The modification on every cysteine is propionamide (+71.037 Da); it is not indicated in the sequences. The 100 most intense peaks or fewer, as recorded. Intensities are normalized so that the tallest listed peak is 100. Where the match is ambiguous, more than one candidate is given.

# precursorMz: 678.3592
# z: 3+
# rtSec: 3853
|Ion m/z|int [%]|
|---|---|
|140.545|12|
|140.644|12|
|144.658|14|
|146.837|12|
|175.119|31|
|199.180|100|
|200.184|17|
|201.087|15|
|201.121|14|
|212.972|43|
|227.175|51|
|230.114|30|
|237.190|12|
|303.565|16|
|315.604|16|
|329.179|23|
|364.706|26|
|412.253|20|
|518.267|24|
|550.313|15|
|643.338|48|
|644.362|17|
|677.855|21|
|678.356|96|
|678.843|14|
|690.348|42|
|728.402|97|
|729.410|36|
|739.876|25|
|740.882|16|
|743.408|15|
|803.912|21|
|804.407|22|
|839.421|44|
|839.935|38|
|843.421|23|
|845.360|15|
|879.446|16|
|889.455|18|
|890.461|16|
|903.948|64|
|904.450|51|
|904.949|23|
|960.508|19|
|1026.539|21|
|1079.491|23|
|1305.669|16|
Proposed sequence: LLEAQVASGSLVDPLTNQR with a sodium ion in place of a proton (+21.982 Da); the site is not settled (prob. 90%)
Protein: Epiplakin 1 (EPPK1, A0A3Q1LMV9); Protein's organism: Bos taurus; Observed mass: 2032.056 Da
Annotation: 175.119 y1, 199.180 a2, 200.184 a2 isotope, 201.087 EA internal, 227.175 b2, 329.179 LTN internal, 364.706 y6^2+, 518.267 y4, 678.356 prec^3+, 690.348 y13^2+, 728.402 y6, 729.410 y6 isotope, 739.876 y14^2+, 803.912 y15^2+, 804.407 y15^2+ isotope, 839.421 y16^2+, 903.948 y17^2+, 904.450 y17^2+ isotope, 904.949 y17^2+ 2nd isotope, 960.508 y18^2+, 1305.669 b13

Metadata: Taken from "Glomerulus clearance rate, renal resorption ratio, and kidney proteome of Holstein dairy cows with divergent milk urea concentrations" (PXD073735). The sample under study is from Bos taurus. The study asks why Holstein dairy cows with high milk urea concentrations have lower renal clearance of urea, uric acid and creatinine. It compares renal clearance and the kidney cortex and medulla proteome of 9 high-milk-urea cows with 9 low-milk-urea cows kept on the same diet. Sample conditions: strain: German Holstein; material: kidney cortex and medulla; medium: total mixed ration, 15% crude protein. The peptides result from digestion with trypsin. Instrument used: Q Exactive HF.